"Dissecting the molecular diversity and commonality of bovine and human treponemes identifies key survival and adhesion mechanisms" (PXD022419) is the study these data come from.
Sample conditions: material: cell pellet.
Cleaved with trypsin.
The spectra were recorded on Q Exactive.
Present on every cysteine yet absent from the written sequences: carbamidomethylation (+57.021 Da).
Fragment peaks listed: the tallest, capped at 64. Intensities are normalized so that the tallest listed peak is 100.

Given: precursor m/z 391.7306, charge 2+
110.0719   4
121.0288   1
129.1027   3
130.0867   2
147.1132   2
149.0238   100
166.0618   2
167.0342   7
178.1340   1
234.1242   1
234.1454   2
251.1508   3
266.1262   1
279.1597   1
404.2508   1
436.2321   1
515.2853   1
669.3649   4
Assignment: LHQGLSK
Conf.: very likely, 90%
Lower-ranked matches: none in contention
Precursor error: +2.6 ppm | Explained intensity: 17% | Bonds covered: 6 of 6 | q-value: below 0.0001 | Measured neutral mass: 781.447 Da
Assignments: 147.1132 = y1, 234.1454 = y2, 404.2508 = y4, 669.3649 = y6, 251.1508 = b2, 436.2321 = b4, 129.1027 = y1-18, 130.0867 = y1-17, 515.2853 = y5-17, 110.0719 = Imm-H